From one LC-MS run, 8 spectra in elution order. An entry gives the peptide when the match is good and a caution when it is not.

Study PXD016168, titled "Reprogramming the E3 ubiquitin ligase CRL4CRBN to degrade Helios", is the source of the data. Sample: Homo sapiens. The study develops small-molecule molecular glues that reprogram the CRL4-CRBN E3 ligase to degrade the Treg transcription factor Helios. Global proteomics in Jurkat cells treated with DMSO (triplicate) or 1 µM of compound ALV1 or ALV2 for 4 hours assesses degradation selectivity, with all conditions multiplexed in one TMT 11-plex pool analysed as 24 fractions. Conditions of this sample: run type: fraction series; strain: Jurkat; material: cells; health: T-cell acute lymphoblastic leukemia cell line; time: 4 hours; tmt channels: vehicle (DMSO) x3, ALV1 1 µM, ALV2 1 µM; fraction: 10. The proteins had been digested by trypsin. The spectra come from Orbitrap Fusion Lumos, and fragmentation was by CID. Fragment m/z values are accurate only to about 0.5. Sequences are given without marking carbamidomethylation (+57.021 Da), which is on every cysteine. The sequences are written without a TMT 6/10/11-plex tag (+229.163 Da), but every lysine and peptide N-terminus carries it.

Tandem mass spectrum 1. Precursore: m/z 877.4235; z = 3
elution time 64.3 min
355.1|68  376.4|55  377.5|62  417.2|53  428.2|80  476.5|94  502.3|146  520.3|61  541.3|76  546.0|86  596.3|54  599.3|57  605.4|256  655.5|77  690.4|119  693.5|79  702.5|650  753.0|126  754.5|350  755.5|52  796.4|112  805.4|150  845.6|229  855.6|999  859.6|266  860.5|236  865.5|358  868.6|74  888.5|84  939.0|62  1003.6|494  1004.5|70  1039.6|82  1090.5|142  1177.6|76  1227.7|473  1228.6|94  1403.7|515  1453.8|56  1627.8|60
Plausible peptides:
- DPVNVTPSSTPESSPTDCLQNR (0.99)
Mods: only the fixed ones | Cleavages seen: 13 of 21
Assigned peaks:
355.1|68 [unassigned]  376.4|55 [unassigned]  377.5|62 [unassigned]  417.2|53 [y3]  428.2|80 [unassigned]  476.5|94 [unassigned]  502.3|146 [y8++]  520.3|61 [b8++]  541.3|76 [b3]  546.0|86 [y9++]  596.3|54 [unassigned]  599.3|57 [unassigned]  605.4|256 [unassigned]  655.5|77 [b4]  690.4|119 [y5]  693.5|79 [y12-H2O++]  702.5|650 [y12++]  753.0|126 [y13++]  754.5|350 [b5]  755.5|52 [b5 M+1]  796.4|112 [y14++]  805.4|150 [y6]  845.6|229 [unassigned]  855.6|999 [b6]  859.6|266 [unassigned]  860.5|236 [unassigned]  865.5|358 [unassigned]  868.6|74 [unassigned]  888.5|84 [y16++ or y7-H2O]  939.0|62 [y17++]  1003.6|494 [y8]  1004.5|70 [y8 M+1]  1039.6|82 [b8]  1090.5|142 [y9]  1177.6|76 [y10]  1227.7|473 [b10]  1228.6|94 [unassigned]  1403.7|515 [y12]  1453.8|56 [b12]  1627.8|60 [b14]

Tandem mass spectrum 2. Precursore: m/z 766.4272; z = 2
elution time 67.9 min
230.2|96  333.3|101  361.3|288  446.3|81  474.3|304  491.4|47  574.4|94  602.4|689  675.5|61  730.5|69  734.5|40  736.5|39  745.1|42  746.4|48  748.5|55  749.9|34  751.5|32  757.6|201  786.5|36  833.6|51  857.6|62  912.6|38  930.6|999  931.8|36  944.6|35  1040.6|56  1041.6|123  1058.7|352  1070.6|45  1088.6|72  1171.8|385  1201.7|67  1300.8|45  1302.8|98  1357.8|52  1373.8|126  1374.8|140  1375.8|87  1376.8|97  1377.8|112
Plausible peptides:
- MIQPSASGSLVGR (0.99)
Mods: only the fixed ones | Cleavages seen: 11 of 12
Assigned peaks:
230.2|96 [unassigned]  333.3|101 [a1]  361.3|288 [b1]  446.3|81 [a2]  474.3|304 [b2]  491.4|47 [unassigned]  574.4|94 [a3]  602.4|689 [b3]  675.5|61 [y7]  730.5|69 [unassigned]  734.5|40 [unassigned]  736.5|39 [unassigned]  745.1|42 [unassigned]  746.4|48 [y8]  748.5|55 [unassigned]  749.9|34 [unassigned]  751.5|32 [unassigned]  757.6|201 [precursor-H2O++]  786.5|36 [b5]  833.6|51 [y9]  857.6|62 [b6]  912.6|38 [y10-H2O]  930.6|999 [y10]  931.8|36 [y10 M+1]  944.6|35 [b7]  1040.6|56 [y11-H2O]  1041.6|123 [y11-NH3]  1058.7|352 [y11]  1070.6|45 [b9-H2O]  1088.6|72 [b9]  1171.8|385 [y12]  1201.7|67 [b10]  1300.8|45 [b11]  1302.8|98 [unassigned]  1357.8|52 [b12]  1373.8|126 [unassigned]  1374.8|140 [unassigned]  1375.8|87 [unassigned]  1376.8|97 [unassigned]  1377.8|112 [unassigned]

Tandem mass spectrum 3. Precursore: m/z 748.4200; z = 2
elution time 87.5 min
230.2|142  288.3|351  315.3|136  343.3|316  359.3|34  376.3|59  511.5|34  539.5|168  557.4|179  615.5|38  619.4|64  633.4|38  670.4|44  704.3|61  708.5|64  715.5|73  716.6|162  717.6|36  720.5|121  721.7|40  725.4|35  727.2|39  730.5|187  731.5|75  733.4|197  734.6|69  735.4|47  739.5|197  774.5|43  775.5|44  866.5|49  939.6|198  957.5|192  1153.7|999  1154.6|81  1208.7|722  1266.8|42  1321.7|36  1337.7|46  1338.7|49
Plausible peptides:
- LPVPSSEGPDLR (0.90)
Mods: only the fixed ones | Cleavages seen: 5 of 11
Assigned peaks:
230.2|142 [unassigned]  288.3|351 [y2]  315.3|136 [a1]  343.3|316 [b1]  359.3|34 [unassigned]  376.3|59 [unassigned]  511.5|34 [a3]  539.5|168 [b3]  557.4|179 [y5]  615.5|38 [unassigned]  619.4|64 [unassigned]  633.4|38 [unassigned]  670.4|44 [unassigned]  704.3|61 [unassigned]  708.5|64 [unassigned]  715.5|73 [unassigned]  716.6|162 [unassigned]  717.6|36 [unassigned]  720.5|121 [unassigned]  721.7|40 [unassigned]  725.4|35 [unassigned]  727.2|39 [unassigned]  730.5|187 [unassigned]  731.5|75 [unassigned]  733.4|197 [unassigned]  734.6|69 [unassigned]  735.4|47 [unassigned]  739.5|197 [precursor-H2O++]  774.5|43 [unassigned]  775.5|44 [unassigned]  866.5|49 [unassigned]  939.6|198 [b7]  957.5|192 [y9]  1153.7|999 [y11]  1154.6|81 [y11 M+1]  1208.7|722 [b10]  1266.8|42 [unassigned]  1321.7|36 [b11]  1337.7|46 [unassigned]  1338.7|49 [unassigned]

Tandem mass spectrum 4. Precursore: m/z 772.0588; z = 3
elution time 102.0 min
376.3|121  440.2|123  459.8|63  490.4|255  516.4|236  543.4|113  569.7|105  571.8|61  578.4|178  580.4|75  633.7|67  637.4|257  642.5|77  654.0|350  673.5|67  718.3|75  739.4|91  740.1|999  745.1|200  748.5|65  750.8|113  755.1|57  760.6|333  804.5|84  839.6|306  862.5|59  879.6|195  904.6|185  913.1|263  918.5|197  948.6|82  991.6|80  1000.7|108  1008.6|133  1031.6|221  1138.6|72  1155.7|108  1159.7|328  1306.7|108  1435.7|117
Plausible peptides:
- ISENMNLQFENQM[Oxidation]NK (0.99)
Mods: oxidation on M13 | Cleavages seen: 10 of 14
Assigned peaks:
376.3|121 [y1]  440.2|123 [y5++]  459.8|63 [b6++]  490.4|255 [y2]  516.4|236 [b7++]  543.4|113 [unassigned]  569.7|105 [unassigned]  571.8|61 [unassigned]  578.4|178 [y7++]  580.4|75 [b8++]  633.7|67 [unassigned]  637.4|257 [y3]  642.5|77 [y8++]  654.0|350 [b9++]  673.5|67 [b4]  718.3|75 [b10++]  739.4|91 [unassigned]  740.1|999 [unassigned]  745.1|200 [unassigned]  748.5|65 [y4-NH3]  750.8|113 [unassigned]  755.1|57 [unassigned]  760.6|333 [unassigned]  804.5|84 [b5]  839.6|306 [b12++]  862.5|59 [y5-NH3]  879.6|195 [y5]  904.6|185 [unassigned]  913.1|263 [b13++]  918.5|197 [b6]  948.6|82 [unassigned]  991.6|80 [y6-NH3]  1000.7|108 [unassigned]  1008.6|133 [y6]  1031.6|221 [b7]  1138.6|72 [y7-NH3]  1155.7|108 [y7]  1159.7|328 [b8]  1306.7|108 [b9]  1435.7|117 [b10]

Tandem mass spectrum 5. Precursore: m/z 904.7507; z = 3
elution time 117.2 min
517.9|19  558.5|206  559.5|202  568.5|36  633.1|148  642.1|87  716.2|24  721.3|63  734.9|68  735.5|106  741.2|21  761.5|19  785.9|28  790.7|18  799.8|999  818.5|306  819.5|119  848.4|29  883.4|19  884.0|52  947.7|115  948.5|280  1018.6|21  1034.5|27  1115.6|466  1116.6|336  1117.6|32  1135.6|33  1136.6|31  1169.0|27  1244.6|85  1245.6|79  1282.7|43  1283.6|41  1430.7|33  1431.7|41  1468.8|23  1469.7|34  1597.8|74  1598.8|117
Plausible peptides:
- HYCACLTFWEPAEPSQETTR (0.99)
Mods: only the fixed ones | Cleavages seen: 9 of 19
Assigned peaks:
517.9|19 [unassigned]  558.5|206 [y10++]  559.5|202 [unassigned]  568.5|36 [b7++]  633.1|148 [b8-H2O++]  642.1|87 [b8++]  716.2|24 [unassigned]  721.3|63 [y6]  734.9|68 [b9++]  735.5|106 [unassigned]  741.2|21 [unassigned]  761.5|19 [b4]  785.9|28 [unassigned]  790.7|18 [unassigned]  799.8|999 [b10++]  818.5|306 [y7]  819.5|119 [y7 M+1]  848.4|29 [unassigned]  883.4|19 [unassigned]  884.0|52 [unassigned]  947.7|115 [b13++ or y8]  948.5|280 [unassigned]  1018.6|21 [y9]  1034.5|27 [b6]  1115.6|466 [y10]  1116.6|336 [y10 M+1]  1117.6|32 [unassigned]  1135.6|33 [b7]  1136.6|31 [unassigned]  1169.0|27 [unassigned]  1244.6|85 [y11]  1245.6|79 [y11 M+1]  1282.7|43 [b8]  1283.6|41 [b8 M+1]  1430.7|33 [y12]  1431.7|41 [unassigned]  1468.8|23 [b9]  1469.7|34 [unassigned]  1597.8|74 [b10]  1598.8|117 [unassigned]

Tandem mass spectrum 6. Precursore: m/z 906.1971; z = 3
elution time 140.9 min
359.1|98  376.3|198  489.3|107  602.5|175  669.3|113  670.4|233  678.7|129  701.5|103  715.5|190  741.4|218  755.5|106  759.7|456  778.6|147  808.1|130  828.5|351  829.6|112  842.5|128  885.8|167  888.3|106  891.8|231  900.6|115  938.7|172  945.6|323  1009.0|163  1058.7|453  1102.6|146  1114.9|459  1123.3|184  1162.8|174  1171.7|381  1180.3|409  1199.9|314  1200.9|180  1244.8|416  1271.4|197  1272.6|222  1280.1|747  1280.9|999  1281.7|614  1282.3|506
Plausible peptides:
- ENQNIAYVSLRPAQTTVLIK (0.99)
Mods: only the fixed ones | Cleavages seen: 12 of 19
Assigned peaks:
359.1|98 [b1]  376.3|198 [y1]  489.3|107 [y2]  602.5|175 [y3]  669.3|113 [unassigned]  670.4|233 [unassigned]  678.7|129 [y10++]  701.5|103 [y4]  715.5|190 [b4]  741.4|218 [unassigned]  755.5|106 [unassigned]  759.7|456 [b11++]  778.6|147 [y12++]  808.1|130 [b12++]  828.5|351 [b5]  829.6|112 [b5 M+1]  842.5|128 [unassigned]  885.8|167 [unassigned]  888.3|106 [unassigned]  891.8|231 [unassigned]  900.6|115 [unassigned]  938.7|172 [unassigned]  945.6|323 [unassigned]  1009.0|163 [b16++]  1058.7|453 [y17++]  1102.6|146 [y8]  1114.9|459 [b18++]  1123.3|184 [unassigned]  1162.8|174 [unassigned]  1171.7|381 [unassigned]  1180.3|409 [unassigned]  1199.9|314 [y9]  1200.9|180 [y9 M+1]  1244.8|416 [unassigned]  1271.4|197 [unassigned]  1272.6|222 [unassigned]  1280.1|747 [unassigned]  1280.9|999 [unassigned]  1281.7|614 [unassigned]  1282.3|506 [unassigned]

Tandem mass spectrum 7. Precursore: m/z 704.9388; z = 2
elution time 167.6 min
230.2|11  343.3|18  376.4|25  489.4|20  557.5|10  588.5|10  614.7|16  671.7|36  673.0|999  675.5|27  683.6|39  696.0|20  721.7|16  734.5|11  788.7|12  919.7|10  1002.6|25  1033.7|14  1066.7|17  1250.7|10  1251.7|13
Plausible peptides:
- IM[Oxidation]MLSVLK (0.80)
- IMM[Oxidation]LSVLK (0.10)
These differ only in where the modification sits.
Assigned peaks (best match):
230.2|11 [unassigned]  343.3|18 [b1]  376.4|25 [y1]  489.4|20 [y2]  557.5|10 [unassigned]  588.5|10 [y3]  614.7|16 [unassigned]  671.7|36 [unassigned]  673.0|999 [unassigned]  675.5|27 [y4]  683.6|39 [unassigned]  696.0|20 [unassigned]  721.7|16 [unassigned]  734.5|11 [b4]  788.7|12 [unassigned]  919.7|10 [unassigned]  1002.6|25 [unassigned]  1033.7|14 [b7]  1066.7|17 [unassigned]  1250.7|10 [unassigned]  1251.7|13 [unassigned]

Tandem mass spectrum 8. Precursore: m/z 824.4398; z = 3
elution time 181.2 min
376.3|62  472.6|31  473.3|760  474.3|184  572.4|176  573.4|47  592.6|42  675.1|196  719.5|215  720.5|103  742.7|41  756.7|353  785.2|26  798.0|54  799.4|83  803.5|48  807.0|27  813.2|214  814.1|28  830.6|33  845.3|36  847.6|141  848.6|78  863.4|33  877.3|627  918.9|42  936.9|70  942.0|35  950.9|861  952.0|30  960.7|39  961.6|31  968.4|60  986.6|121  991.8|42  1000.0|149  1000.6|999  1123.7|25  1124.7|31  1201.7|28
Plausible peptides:
- SLFAHDDSVM[Oxidation]YLQFVPK (0.99)
Mods: oxidation on M10 | Cleavages seen: 8 of 16
Assigned peaks:
376.3|62 [y1]  472.6|31 [unassigned]  473.3|760 [y2]  474.3|184 [y2 M+1]  572.4|176 [y3]  573.4|47 [y3 M+1]  592.6|42 [unassigned]  675.1|196 [b10++]  719.5|215 [y4]  720.5|103 [y4 M+1]  742.7|41 [unassigned]  756.7|353 [b11++]  785.2|26 [unassigned]  798.0|54 [unassigned]  799.4|83 [unassigned]  803.5|48 [unassigned]  807.0|27 [unassigned]  813.2|214 [b12++]  814.1|28 [unassigned]  830.6|33 [y5-NH3]  845.3|36 [unassigned]  847.6|141 [y5]  848.6|78 [y5 M+1]  863.4|33 [unassigned]  877.3|627 [b13++]  918.9|42 [unassigned]  936.9|70 [unassigned]  942.0|35 [unassigned]  950.9|861 [b14++]  952.0|30 [unassigned]  960.7|39 [y6]  961.6|31 [y6 M+1]  968.4|60 [unassigned]  986.6|121 [unassigned]  991.8|42 [unassigned]  1000.0|149 [b15++]  1000.6|999 [unassigned]  1123.7|25 [y7]  1124.7|31 [unassigned]  1201.7|28 [b9]